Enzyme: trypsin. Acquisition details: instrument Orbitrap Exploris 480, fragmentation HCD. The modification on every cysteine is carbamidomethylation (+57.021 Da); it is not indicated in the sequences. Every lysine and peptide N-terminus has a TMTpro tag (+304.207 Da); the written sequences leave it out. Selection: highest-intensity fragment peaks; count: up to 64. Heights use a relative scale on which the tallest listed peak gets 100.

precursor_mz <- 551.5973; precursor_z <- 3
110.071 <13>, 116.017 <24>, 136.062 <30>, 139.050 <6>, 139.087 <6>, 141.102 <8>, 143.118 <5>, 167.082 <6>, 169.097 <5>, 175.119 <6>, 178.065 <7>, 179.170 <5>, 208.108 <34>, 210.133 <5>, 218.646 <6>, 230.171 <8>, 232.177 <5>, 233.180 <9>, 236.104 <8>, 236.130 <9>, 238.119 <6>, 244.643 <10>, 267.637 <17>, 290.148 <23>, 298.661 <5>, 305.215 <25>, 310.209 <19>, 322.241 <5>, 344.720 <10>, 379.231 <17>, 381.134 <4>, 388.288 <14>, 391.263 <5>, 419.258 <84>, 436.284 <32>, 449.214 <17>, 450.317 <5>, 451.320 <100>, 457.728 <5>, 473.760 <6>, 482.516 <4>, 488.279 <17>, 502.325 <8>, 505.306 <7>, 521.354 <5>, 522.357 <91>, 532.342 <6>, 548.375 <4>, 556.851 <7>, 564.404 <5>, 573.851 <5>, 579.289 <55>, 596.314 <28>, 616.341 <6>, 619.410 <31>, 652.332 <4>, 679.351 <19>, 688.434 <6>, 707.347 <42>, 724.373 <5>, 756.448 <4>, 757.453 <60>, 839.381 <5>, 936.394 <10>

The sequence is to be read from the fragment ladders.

The precursor is at m/z 551.5973, its charge is 3+, and its neutral mass is 1651.770 Da.

Beginning at water plus a proton (19.018), read the y ions from the C-terminus:
y1 451.320: +432.302 = K(+304.21)
y2 522.357: +71.037 = A
y3 619.410: +97.053 = P
Subtracting the last y ion from MH+: 1033.37 = a gap that this step does not resolve

From the N-terminus, the b series, with one proton (1.007) as its origin:
b1 419.258: +418.251 = N with the terminal +304.21
b2 579.289: +160.031 = C(+57.02)
b3 707.347: +128.058 = Q

b 707.347 plus y 619.410 differs from the neutral mass plus two protons by 327.03 = a gap that this step does not resolve

Partial sequence: NCQ[327.03]PAK.

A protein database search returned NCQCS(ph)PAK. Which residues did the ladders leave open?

C(cam)S(ph) weighs 327.029, for the gap of 327.03.
Peptide mass: 1651.771 Da (calculated).

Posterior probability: 99%
Annotated peaks: {"internal-PA-CO": 141.102, "internal-PA": 169.097, "cleaved tag": 305.215, "y3²⁺": 310.209, "y4-H3PO4²⁺": 344.720, "a1": 391.263, "b1": 419.258, "y1": 451.320, "y2": 522.357, "b2": 579.289, "y3": 619.410, "a3": 679.351, "y4-H3PO4": 688.434, "b3": 707.347, "b5-H3PO4": 936.394}